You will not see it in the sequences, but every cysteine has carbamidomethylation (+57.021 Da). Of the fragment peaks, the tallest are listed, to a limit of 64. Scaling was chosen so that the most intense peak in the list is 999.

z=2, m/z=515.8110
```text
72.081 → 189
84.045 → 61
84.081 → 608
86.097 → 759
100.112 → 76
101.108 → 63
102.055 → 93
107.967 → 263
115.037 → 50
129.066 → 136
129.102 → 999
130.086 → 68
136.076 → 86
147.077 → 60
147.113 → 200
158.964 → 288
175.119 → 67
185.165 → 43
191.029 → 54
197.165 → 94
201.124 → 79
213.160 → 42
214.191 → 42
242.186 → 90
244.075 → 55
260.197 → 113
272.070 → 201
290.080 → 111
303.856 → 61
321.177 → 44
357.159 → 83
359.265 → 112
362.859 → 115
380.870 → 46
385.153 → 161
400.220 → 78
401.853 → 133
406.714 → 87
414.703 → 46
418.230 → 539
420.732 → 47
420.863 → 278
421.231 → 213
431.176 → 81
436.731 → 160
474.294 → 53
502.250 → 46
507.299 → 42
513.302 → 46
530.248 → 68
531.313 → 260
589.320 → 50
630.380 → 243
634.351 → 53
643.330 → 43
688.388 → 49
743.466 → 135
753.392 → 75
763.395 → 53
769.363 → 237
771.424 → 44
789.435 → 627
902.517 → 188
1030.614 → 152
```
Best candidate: KITVDDVLK
ID confidence: 99%
Modified residues: none
Intensity explained: 47%
Protein: Acetoacetyl-CoA thiolase (NVIE_020330, A0A060HM92)
Organism: Nitrososphaera viennensis
Precursor neutral mass: 1029.607 Da
Order not fixed by the main ion series: none
Annotation:
  72.081 imm. V
  84.081 imm. K-17
  86.097 imm. L/I
  101.108 a1
  129.102 y1-18
  130.086 y1-17
  147.113 y1
  214.191 a2
  242.186 b2
  260.197 y2
  359.265 y3
  431.176 int TVDD
  474.294 y4
  507.299 precursor-17^2+
  589.320 y5
  688.388 y6
  771.424 b7
  789.435 y7
  902.517 y8
  1030.614 precursor

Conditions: The sample was sourced from Nitrososphaera viennensis EN76. The sample: strain: EN76; material: membrane fraction; medium: freshwater medium with ammonium chloride and pyruvate; setting: continuous bioreactor culture; extract: n-dodecyl-beta-D-maltoside solubilised membrane proteins, gel bands. The protein sample was treated with trypsin for digestion. Instrument | Q Exactive HF. Processing: isotope clusters collapsed and converted to charge 1; other peaks left as measured.